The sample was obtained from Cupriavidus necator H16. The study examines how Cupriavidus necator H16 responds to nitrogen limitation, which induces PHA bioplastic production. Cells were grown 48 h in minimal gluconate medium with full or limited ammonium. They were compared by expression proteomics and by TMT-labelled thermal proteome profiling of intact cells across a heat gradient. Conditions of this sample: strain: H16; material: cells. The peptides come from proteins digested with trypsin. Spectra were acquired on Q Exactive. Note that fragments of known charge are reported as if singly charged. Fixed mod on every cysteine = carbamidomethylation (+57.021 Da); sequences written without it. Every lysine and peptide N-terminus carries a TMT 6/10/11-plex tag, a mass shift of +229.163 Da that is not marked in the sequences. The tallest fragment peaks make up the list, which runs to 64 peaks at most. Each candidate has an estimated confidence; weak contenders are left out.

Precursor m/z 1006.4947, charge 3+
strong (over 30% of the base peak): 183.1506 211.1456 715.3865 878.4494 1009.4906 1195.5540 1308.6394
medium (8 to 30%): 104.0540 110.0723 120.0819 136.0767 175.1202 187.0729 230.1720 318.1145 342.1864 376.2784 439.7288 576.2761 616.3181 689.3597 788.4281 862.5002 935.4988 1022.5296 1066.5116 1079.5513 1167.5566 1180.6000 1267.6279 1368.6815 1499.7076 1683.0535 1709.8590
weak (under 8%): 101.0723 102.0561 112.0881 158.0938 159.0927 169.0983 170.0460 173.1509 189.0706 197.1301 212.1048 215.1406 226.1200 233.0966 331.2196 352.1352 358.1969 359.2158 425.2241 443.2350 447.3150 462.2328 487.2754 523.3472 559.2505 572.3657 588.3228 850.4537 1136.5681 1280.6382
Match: EQEVYMGEIPLMTSTGSFVINGTER (confidence 99%)
PTMs: only the fixed ones | Monoisotopic mass: 3016.4725 Da | Bonds covered: 20 of 24 | Protein match: DNA-directed RNA polymerase subunit beta (rpoB, Q0K606) | Measured neutral mass: 3016.462 Da | Residues the ladder does not order: P10-M12, G22-E24
Peak identities: {"101.0723": "imm Q", "102.0561": "imm E", "104.0540": "imm M", "112.0881": "imm R-NH3", "120.0819": "imm F", "136.0767": "imm Y", "158.0938": "y1-NH3", "175.1202": "y1", "183.1506": "internal IP-CO", "187.0729": "internal GE", "189.0706": "internal MG", "211.1456": "internal IP", "230.1720": "intact tag", "233.0966": "internal MT", "318.1145": "internal MGE", "331.2196": "a1", "342.1864": "internal PLM", "352.1352": "internal YMG", "359.2158": "b1", "443.2350": "internal PLMT", "462.2328": "y4", "487.2754": "b2", "559.2505": "y5-NH3", "576.2761": "y5", "588.3228": "a3", "616.3181": "b3", "689.3597": "y6", "715.3865": "b4", "788.4281": "y7", "850.4537": "a5", "878.4494": "b5", "935.4988": "y8", "1009.4906": "b6", "1022.5296": "y9", "1066.5116": "b7", "1079.5513": "y10", "1167.5566": "a8", "1180.6000": "y11", "1195.5540": "b8", "1267.6279": "y12", "1280.6382": "a9", "1308.6394": "b9", "1368.6815": "y13", "1709.8590": "y16"}